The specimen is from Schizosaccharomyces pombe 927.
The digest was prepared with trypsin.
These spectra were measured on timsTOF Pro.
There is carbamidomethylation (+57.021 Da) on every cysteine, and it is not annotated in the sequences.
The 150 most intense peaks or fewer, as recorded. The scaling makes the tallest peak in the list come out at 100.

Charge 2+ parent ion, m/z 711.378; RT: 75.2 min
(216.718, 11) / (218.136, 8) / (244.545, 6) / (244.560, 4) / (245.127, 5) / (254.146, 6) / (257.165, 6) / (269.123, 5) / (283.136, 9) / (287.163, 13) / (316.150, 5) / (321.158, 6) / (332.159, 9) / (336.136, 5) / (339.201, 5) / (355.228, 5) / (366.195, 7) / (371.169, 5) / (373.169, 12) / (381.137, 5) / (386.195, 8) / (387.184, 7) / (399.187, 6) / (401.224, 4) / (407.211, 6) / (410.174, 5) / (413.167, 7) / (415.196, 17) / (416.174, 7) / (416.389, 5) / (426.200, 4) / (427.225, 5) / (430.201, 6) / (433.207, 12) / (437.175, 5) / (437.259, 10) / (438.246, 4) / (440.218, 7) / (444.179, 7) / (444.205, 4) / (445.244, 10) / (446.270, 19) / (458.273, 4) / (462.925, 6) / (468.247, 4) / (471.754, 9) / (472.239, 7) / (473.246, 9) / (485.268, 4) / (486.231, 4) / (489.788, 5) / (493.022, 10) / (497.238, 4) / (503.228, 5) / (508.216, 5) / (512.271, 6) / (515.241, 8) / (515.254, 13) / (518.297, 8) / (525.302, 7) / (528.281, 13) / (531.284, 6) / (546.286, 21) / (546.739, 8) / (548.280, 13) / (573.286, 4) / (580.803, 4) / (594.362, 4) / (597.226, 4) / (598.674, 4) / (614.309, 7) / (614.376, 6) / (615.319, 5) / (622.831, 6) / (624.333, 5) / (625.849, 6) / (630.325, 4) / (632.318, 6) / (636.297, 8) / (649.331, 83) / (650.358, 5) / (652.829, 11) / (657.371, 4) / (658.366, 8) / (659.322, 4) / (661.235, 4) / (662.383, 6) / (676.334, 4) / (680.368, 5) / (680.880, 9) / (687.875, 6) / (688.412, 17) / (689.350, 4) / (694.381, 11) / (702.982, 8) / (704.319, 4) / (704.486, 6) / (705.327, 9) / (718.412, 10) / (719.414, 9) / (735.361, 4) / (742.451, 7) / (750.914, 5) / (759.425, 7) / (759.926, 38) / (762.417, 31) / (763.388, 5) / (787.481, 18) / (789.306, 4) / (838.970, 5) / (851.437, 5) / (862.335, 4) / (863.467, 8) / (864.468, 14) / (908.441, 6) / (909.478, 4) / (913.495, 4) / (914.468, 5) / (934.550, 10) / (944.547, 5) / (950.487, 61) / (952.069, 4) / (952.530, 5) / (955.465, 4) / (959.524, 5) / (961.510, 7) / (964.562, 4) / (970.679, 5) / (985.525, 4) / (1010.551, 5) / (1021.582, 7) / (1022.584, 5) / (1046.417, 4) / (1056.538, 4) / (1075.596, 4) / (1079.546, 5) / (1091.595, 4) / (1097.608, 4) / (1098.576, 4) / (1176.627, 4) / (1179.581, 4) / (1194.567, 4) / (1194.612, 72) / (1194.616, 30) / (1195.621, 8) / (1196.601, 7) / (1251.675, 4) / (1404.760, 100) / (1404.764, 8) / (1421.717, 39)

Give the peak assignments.
y3 437.259, y5 649.331, y6 762.417, y7 863.467, y8 950.487, y10 1194.616, y2-NH3 321.158, y9-H2O 1079.546, y11-H2O++ 652.829, internal PFS 332.159, internal PFST 433.207, y10 iso1 1195.621

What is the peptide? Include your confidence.
VQPFSTLPDVYR (very strong)

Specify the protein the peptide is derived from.
Alcohol dehydrogenase (adh1, P00332), residues 322 to 333.